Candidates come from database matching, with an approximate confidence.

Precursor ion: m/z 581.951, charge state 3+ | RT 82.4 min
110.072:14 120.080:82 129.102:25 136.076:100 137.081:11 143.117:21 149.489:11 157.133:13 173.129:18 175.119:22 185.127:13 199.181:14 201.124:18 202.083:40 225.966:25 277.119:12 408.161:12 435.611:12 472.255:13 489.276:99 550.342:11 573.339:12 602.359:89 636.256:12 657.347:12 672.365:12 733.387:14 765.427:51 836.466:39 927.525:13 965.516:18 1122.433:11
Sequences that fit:
1. SNIDAMFEAYISNLR: 99%
PTMs: none; Cleavages seen: 7 of 14; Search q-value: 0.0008; Precursor neutral mass: 1742.831 Da; Order not shown by the fragments: S1-N2, I3-F7, S12-L14
Fragment annotation:
m/z 120.080: Imm-F
m/z 136.076: Imm-Y
m/z 137.081: Imm-Y iso1
m/z 173.129: internal IS-CO
m/z 175.119: y1
m/z 201.124: internal IS
m/z 202.083: b2
m/z 277.119: internal FE
m/z 408.161: internal MFE
m/z 472.255: y4-NH3
m/z 489.276: y4
m/z 602.359: y5
m/z 765.427: y6
m/z 836.466: y7
m/z 965.516: y8

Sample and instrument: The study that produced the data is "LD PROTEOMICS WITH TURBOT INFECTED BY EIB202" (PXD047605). The sample is from Scophthalmus maximus. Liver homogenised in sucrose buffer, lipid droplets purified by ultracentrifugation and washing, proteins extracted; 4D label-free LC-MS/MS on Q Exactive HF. Experimental condition: material: liver lipid droplets; time: 48 hours post-injection; treatment: PBS injection (control). The sample was digested using trypsin. Instrument = Q Exactive HF; fragmentation = HCD.